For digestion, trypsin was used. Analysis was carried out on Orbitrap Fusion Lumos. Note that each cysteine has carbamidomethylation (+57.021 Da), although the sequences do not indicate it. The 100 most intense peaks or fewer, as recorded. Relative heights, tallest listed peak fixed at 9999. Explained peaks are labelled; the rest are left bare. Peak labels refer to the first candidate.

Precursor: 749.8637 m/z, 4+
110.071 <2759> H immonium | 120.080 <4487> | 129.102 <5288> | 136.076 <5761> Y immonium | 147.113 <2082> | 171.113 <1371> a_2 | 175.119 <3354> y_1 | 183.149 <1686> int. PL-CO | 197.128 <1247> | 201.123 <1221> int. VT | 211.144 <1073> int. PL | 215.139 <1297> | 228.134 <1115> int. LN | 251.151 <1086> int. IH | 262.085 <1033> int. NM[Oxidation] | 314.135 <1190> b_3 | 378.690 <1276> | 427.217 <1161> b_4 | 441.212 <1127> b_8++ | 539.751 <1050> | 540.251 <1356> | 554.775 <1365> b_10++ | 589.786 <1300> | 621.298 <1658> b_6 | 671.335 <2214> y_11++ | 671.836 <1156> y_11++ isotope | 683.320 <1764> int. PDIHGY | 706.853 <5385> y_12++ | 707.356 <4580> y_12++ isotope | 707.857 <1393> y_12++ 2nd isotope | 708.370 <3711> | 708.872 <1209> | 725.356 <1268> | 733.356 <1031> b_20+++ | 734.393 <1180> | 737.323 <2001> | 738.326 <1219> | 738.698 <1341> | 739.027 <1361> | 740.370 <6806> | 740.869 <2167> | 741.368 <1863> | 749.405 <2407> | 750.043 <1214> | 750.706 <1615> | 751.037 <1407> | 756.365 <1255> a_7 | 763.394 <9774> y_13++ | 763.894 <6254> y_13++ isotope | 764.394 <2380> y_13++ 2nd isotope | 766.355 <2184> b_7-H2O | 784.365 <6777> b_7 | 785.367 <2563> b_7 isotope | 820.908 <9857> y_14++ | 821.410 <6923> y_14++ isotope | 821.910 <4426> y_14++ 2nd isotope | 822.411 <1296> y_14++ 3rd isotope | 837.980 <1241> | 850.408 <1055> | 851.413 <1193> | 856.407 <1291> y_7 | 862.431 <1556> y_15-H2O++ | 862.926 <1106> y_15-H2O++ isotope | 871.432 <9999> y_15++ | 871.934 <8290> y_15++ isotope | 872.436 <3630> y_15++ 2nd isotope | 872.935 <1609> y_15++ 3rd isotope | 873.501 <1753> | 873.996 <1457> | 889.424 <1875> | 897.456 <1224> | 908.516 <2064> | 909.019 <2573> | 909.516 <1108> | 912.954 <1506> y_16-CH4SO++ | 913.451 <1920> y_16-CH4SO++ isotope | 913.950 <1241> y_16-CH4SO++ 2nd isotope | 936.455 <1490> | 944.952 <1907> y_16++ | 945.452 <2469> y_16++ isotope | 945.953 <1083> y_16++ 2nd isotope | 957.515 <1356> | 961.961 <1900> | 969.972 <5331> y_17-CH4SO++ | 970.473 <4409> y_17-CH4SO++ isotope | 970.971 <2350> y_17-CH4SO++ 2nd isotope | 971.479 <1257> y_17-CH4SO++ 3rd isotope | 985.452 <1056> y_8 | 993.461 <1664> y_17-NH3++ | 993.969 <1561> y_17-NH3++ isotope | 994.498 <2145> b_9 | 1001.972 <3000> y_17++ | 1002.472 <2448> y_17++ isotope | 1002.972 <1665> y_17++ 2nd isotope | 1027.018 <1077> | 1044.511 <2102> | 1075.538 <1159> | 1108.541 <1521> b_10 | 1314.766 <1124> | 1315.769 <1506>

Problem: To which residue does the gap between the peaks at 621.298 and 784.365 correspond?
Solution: The gap is 163.067, which matches tyrosine (Y), residue mass 163.063.

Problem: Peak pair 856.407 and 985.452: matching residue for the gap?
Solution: Delta = 129.045; match: glutamate (E) (residue mass 129.043).

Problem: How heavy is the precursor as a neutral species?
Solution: 2995.426 Da, where the mass equals 4 times (m/z − 1.00728).

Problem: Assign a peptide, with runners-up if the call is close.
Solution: TPDIHGYPLNM[Oxidation]TDLASRLEGTCYVTR 0.99

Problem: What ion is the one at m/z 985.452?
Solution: What appears at m/z 985.452 is y_8, namely the last 8 residues (EGTCYVTR), charge 1+.

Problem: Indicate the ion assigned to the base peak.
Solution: That's y_15++ at m/z 871.432, in other words the last 15 residues (TDLASRLEGTCYVTR), charge 2+.

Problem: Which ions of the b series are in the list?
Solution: b3, b4, b6, b7, b8, b9, b10 and b20.

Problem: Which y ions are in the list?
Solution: y1, y7, y8, y11, y12, y13, y14, y15, y16 and y17.